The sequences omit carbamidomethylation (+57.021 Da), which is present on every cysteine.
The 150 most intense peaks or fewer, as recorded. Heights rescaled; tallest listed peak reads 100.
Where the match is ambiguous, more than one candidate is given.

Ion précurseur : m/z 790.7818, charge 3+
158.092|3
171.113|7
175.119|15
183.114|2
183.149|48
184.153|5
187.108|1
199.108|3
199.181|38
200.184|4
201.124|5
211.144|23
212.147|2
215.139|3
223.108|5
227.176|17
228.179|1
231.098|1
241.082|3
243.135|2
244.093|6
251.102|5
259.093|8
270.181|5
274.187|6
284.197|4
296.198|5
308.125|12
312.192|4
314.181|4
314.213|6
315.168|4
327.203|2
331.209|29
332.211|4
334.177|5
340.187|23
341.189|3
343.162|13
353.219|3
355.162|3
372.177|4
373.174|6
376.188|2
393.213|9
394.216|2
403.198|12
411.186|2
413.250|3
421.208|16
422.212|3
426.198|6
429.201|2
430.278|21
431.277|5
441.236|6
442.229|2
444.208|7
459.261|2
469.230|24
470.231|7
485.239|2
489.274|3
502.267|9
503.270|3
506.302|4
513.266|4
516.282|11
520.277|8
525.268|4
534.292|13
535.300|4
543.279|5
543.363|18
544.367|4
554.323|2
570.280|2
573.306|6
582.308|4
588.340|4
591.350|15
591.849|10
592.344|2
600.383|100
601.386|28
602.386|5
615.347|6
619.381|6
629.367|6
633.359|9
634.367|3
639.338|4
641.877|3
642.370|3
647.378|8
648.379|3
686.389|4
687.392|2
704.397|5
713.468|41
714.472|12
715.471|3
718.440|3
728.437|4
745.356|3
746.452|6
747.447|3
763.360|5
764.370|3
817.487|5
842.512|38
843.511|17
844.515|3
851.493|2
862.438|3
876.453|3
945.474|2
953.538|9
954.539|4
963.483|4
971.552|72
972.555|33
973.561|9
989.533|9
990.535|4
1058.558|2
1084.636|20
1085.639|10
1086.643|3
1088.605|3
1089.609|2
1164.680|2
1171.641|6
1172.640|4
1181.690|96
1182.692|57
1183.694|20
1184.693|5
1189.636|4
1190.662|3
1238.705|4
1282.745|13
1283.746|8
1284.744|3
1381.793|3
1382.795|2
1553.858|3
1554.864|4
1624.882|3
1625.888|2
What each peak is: {"175.119": "y1 +R", "274.187": "y2 +V", "331.209": "y3 +G", "430.278": "y4 +V", "543.363": "y5 +L", "600.383": "y6 +G", "713.468": "y7 +I", "842.512": "y8 +E", "971.552": "y9 +E", "1084.636": "y10 +I", "1181.690": "y11 +P", "591.350": "y11²⁺", "1282.745": "y12 +T", "641.877": "y12²⁺", "1381.793": "y13 +V", "1553.858": "y15 +GD", "1624.882": "y16 +A", "534.292": "b5", "647.378": "b6 +I", "746.452": "b7 +V", "817.487": "b8 +A", "989.533": "b10 +GD", "1088.605": "b11 +V", "1189.636": "b12 +T", "158.092": "y1-NH3", "314.181": "y3-NH3", "413.250": "y4-NH3", "953.538": "y9-H2O", "633.359": "y12-NH3²⁺", "296.198": "b3-H2O", "459.261": "b4-H2O", "516.282": "b5-H2O", "629.367": "b6-H2O", "728.437": "b7-H2O", "1171.641": "b12-H2O", "506.302": "a5", "619.381": "a6", "171.113": "int. GI", "183.114": "int. VT-H2O", "183.149": "int. PI-CO", "199.108": "int. TP", "201.124": "int. VT", "211.144": "int. PI", "215.139": "int. IE-CO", "231.098": "int. EE-CO", "241.082": "int. EE-H2O", "243.135": "int. IE", "244.093": "int. AGD", "259.093": "int. EE", "270.181": "int. GIV", "284.197": "int. IVA", "312.192": "int. TPI", "327.203": "int. GLVG", "334.177": "int. YGI", "340.187": "int. PIE", "343.162": "int. VAGD", "372.177": "int. IEE", "373.174": "int. GDVT", "421.208": "int. VTYG", "429.201": "int. EEIG", "441.236": "int. TPIE", "469.230": "int. PIEE", "639.338": "int. PIEEIG", "184.153": "int. PI-CO iso1", "212.147": "int. PI iso1", "332.211": "y3 iso1", "341.189": "int. PIE iso1", "422.212": "int. VTYG iso1", "470.231": "int. PIEE iso1", "535.300": "b5 iso1", "544.367": "y5 iso1", "591.849": "y11²⁺ iso1", "601.386": "y6 iso1", "602.386": "y6 iso2", "648.379": "b6 iso1", "714.472": "y7 iso1", "715.471": "y7 iso2", "843.511": "y8 iso1", "844.515": "y8 iso2", "954.539": "y9-H2O iso1", "972.555": "y9 iso1", "973.561": "y9 iso2", "990.535": "b10 iso1", "1085.639": "y10 iso1", "1086.643": "y10 iso2", "1089.609": "b11 iso1", "1172.640": "b12-H2O iso1", "1182.692": "y11 iso1", "1183.694": "y11 iso2", "1184.693": "y11 iso3", "1283.746": "y12 iso1", "1284.744": "y12 iso2", "1382.795": "y13 iso1", "1554.864": "y15 iso1", "1625.888": "y16 iso1"}
Match: LVTYGIVAGDVTPIEEIGLVGVR
How sure: 98%
Other candidates: n/a
Modifications: none
Elemental formula: C108H180N26O33
Monoisotopic mass: 2369.3206 Da
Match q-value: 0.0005
Residues whose order the peaks leave open: L1-G5, G9-D10

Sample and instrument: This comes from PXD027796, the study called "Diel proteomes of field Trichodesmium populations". Field populations of the nitrogen-fixing cyanobacterium Trichodesmium were sampled over a diel cycle in the subtropical Atlantic to follow day-night oscillations of the proteome. Colonies were collected in biological triplicate at several time points, and the study asks how photosynthesis and nitrogen fixation can occur together during the day. The sample: organism: Trichodesmium; material: colonies of mixed morphology; setting: open ocean surface, subtropical Atlantic; extract: SDS protein extract, tryptic digest. Proteins were subjected to digestion with trypsin. Spectra were acquired on Q Exactive HF.